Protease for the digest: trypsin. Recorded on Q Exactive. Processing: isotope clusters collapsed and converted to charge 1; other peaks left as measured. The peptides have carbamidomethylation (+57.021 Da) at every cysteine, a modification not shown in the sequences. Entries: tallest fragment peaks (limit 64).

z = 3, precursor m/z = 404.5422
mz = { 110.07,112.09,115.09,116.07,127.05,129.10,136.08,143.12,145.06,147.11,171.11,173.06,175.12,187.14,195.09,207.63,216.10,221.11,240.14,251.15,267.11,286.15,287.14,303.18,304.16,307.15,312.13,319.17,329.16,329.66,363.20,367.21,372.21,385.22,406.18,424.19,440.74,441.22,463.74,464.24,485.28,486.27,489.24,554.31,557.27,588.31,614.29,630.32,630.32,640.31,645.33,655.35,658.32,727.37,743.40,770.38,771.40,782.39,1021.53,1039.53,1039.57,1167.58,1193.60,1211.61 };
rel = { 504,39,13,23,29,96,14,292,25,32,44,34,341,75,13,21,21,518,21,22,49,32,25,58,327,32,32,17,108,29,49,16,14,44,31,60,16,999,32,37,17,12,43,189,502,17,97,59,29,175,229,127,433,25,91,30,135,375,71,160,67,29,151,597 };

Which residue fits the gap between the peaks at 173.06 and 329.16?
The two peaks differ by 156.10; this matches arginine (R), residue mass 156.10.

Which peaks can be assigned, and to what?
175.12: y1
304.16: y2
441.22: y3
221.11: y3++
554.31: y4
655.35: y5
770.38: y6
1039.57: y8
173.06: b2
329.16: b3
557.27: b5
658.32: b6
329.66: b6++
771.40: b7
286.15: y2-H2O
287.14: y2-NH3
424.19: y3-NH3
319.17: y5-H2O++
312.13: b3-NH3
640.31: b6-H2O
145.06: a2
630.32: a6
743.40: a7
1211.61: prec
251.15: int(LH)
267.11: int(HE)
385.22: int(DRI)
110.07: imm(H)
112.09: imm(R-NH3)

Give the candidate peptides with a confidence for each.
* GDRIDTLHER - very strong, 99%